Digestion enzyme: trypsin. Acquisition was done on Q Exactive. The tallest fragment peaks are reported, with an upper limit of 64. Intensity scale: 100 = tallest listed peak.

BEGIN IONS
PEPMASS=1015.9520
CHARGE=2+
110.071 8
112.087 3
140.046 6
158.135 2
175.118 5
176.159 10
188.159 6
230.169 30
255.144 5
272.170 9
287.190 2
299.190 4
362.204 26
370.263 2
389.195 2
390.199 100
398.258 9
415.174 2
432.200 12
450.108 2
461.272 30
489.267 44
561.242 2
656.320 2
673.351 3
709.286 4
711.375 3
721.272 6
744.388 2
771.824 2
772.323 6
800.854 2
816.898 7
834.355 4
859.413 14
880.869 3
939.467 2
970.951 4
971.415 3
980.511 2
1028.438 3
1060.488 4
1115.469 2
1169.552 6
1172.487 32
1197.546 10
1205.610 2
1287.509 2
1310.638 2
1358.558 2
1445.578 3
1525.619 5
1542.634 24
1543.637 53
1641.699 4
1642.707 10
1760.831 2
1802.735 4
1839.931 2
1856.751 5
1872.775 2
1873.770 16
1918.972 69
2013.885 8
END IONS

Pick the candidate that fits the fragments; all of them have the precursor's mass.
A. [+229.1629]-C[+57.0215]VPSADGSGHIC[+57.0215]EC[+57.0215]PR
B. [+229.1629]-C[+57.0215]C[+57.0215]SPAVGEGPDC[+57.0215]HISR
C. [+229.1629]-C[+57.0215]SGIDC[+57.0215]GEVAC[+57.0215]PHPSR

Selected: A, [+229.1629]-C[+57.0215]VPSADGSGHIC[+57.0215]EC[+57.0215]PR.

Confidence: 99%
Matched peaks: 390.20 [b1], 489.27 [b2], 1172.49 [y10], 461.27 [a2], 230.17 [whole tag], 362.20 [a1], 1542.63 [y14], 859.41 [b6], 432.20 [y3], 1197.55 [b10], 272.17 [y2], 110.07 [imm H], 721.27 [y5], 1169.55 [a10], 255.14 [y2-NH3], 175.12 [y1], 1525.62 [y14-NH3], 834.36 [y6], 1060.49 [b9], 1641.70 [y15], 673.35 [b4], 112.09 [imm R-NH3], 1445.58 [y13], 971.42 [y7], 1028.44 [y8], 744.39 [b5], 1287.51 [y11], 561.24 [y4], 1358.56 [y12], 771.82 [y14^2+], 450.11 [internal-C[+57.0215]EC[+57.0215]], 1115.47 [y9], 415.17 [y3-NH3], 1310.64 [b11]